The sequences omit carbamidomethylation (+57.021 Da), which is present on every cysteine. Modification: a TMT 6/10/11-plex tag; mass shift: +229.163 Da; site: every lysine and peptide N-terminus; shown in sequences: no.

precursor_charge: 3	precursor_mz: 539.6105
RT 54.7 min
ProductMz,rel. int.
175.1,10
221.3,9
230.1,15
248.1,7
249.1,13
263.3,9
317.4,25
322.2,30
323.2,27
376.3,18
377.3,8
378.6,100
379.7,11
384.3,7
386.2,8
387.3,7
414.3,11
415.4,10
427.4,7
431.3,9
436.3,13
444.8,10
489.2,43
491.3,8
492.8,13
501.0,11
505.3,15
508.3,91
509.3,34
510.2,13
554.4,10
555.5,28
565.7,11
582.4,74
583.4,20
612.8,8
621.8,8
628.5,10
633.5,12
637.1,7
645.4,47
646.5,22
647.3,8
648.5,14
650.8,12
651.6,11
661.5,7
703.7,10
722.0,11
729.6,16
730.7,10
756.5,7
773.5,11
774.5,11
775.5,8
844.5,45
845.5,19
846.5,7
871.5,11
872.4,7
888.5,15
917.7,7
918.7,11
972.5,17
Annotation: 175.1: y1; 322.2: y2; 414.3: b2; 444.8: y6 2+; 491.3: y3-NH3; 508.3: y3; 509.3: y3 isotope; 555.5: b8 2+; 582.4: b4; 583.4: b4 isotope; 645.4: y4; 646.5: y4 isotope; 648.5: b9 2+; 650.8: y10 2+; 722.0: b10 2+; 729.6: b5; 730.7: b5 isotope; 756.5: y5-NH3; 773.5: y5; 844.5: b6; 845.5: b6 isotope; 888.5: y6; 972.5: b7
Plausible peptides:
1. SPPAFDQHWFR (99%)
Elemental formula: C74[13C]4H106N19[15N]O18
Calculated mass: 1615.8099 Da
Mass error: -0.1 ppm
Intensity explained: 50%
Bond coverage: 9 of 10
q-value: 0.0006
Source protein: CSC1/OSCA1-like 7TM region domain-containing protein (PECAL_5P26290, A0A8J2X3Y5)
Location: 765-775
Species: Pelagomonas calceolata
Observed mass: 1615.810 Da
Residues whose order the peaks leave open: P3-A4

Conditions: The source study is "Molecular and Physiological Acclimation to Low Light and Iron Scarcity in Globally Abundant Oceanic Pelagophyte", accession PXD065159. Species sampled: Pelagomonas calceolata. Sample details: strain: CCMP1756; material: cells; medium: Aquil synthetic seawater; mixed conditions: iron replete, deplete and resupply at high and low light, day and night, plus pooled reference; fraction: 4. The digesting enzyme was trypsin. Acquisition: CID on LTQ Orbitrap Velos. Fragment masses are of low resolution, good to about 0.5 m/z.